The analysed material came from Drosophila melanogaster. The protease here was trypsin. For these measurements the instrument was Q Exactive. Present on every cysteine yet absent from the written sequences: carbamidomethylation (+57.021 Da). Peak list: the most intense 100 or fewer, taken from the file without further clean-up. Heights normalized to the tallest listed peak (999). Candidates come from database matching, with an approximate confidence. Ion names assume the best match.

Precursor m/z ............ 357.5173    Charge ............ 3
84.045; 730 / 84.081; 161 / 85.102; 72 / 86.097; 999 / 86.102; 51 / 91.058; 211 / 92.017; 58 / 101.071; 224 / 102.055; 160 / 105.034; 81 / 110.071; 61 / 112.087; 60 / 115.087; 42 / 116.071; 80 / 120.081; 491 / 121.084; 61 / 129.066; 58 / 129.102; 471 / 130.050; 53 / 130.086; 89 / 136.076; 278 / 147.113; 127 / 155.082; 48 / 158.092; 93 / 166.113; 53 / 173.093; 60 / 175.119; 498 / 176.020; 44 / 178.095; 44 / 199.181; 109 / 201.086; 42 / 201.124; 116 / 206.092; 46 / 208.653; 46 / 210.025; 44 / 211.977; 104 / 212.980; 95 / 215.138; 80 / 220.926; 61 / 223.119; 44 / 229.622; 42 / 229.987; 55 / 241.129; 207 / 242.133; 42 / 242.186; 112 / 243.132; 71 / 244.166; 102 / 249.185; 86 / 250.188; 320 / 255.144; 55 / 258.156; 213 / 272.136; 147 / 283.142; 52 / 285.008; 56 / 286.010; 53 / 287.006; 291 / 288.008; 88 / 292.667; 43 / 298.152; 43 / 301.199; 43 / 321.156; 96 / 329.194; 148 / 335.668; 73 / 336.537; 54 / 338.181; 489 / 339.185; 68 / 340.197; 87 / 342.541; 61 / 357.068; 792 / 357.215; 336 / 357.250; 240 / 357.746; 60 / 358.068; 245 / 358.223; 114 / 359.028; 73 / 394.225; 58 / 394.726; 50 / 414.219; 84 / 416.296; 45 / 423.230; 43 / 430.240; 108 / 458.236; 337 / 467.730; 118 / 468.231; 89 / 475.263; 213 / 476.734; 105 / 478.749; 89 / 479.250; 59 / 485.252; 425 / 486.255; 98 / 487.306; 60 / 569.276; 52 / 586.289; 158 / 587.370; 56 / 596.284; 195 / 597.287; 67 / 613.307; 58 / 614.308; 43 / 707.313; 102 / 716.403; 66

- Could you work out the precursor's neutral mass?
  M = (m/z − 1.00728) × 3 = 1069.530 Da.

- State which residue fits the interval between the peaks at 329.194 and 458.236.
  The residue matching the gap of 129.042 is glutamate (E), residue mass 129.043.

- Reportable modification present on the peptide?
  None.

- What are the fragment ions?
  y(1) 175.12, y(2) 338.18, y(3) 485.25, y(3)^2 243.13, y(4) 613.31, b(2) 258.16, b(3) 329.19, b(4) 458.24, b(4)^2 229.62, b(5) 586.29, y(1)-NH3 158.09, y(2)-NH3 321.16, y(4)-NH3 596.28, y(7)-NH3^2 476.73, b(2)-NH3 241.13, b(5)-NH3 569.28, a(3) 301.20, a(4) 430.24, immonium E-H2O 84.05, immonium Q 101.07, immonium E 102.06, immonium R-NH3 112.09, immonium F 120.08, immonium Y 136.08, immonium F+i 121.08, b(2)-NH3+i 242.13, y(2)+i 339.19, y(3)+i 486.26, y(4)-NH3+i 597.29, y(4)+i 614.31

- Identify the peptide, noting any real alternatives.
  {"TRAEQFYR": 0.99}

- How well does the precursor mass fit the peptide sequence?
  Compared with the calculated m/z (357.5174), the error amounts to -0.4 ppm.